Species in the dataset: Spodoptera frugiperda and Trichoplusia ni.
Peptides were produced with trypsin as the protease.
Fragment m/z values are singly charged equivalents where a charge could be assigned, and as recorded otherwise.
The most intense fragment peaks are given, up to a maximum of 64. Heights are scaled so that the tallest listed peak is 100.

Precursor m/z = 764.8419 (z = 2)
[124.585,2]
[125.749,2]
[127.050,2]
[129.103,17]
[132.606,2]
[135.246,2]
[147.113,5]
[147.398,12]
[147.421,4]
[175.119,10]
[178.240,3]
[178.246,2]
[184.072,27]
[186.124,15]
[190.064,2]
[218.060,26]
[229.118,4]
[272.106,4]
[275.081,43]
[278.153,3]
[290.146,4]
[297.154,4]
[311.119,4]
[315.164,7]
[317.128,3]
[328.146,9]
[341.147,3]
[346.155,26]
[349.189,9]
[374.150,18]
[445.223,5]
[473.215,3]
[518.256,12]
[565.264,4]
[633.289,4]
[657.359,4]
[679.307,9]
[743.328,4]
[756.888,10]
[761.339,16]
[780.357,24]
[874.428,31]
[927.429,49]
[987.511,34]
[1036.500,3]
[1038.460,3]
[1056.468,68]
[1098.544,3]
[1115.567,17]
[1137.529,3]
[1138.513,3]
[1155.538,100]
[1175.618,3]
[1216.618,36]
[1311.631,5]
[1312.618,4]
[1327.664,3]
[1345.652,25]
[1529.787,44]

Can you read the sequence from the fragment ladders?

The precursor ion (m/z 764.8419, charge 2+) has a neutral mass of 1527.669 Da.

y ions: C-terminus first, starting mass water plus a proton (19.018):
y1 147.113: +128.095 = K
y2 278.153: +131.040 = M
y3 349.189: +71.036 = A
y5 565.264: +216.075 = a gap that fits D + T, or E + S (order open)
y6 679.307: +114.043 = N
y7 780.357: +101.050 = T
y8 927.429: +147.072 = F
y9 1056.468: +129.039 = E
y10 1155.538: +99.070 = V
y? 1311.631: +156.093 = a gap that fits R, or G + V (order open)
Between the last y ion and the whole peptide (MH+): 217.05 = a gap that fits C(+57.02) + G (order open)

b series, N-terminal end first, starting from the mass of a proton (1.007):
b2 218.060: +217.053 = a gap that fits C(+57.02) + G (order open)
b3 275.081: +57.021 = G
b4 374.150: +99.069 = V
b5 473.215: +99.065 = V

What the steps support is [217.053]GVVEFTN[216.075]AMK; they leave the rest open.

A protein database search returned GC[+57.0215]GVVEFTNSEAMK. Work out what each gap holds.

217.053: GC[+57.0215], 217.052 by calculation
216.075: SE, 216.075 by calculation
Peptide mass: 1527.670 Da (calculated).

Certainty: almost certain, 99%
Assignments: 147.113 -> y(1); 278.153 -> y(2); 349.189 -> y(3); 565.264 -> y(5); 679.307 -> y(6); 780.357 -> y(7); 927.429 -> y(8); 1056.468 -> y(9); 1155.538 -> y(10); 1311.631 -> y(12); 218.060 -> b(2); 275.081 -> b(3); 374.150 -> b(4); 473.215 -> b(5); 129.103 -> y(1)-H2O; 1038.460 -> y(9)-H2O; 1137.529 -> y(10)-H2O; 1138.513 -> y(10)-NH3; 190.064 -> a(2); 346.155 -> a(4); 445.223 -> a(5); 229.118 -> int(VE); 317.128 -> int(C[+57.0215]GV)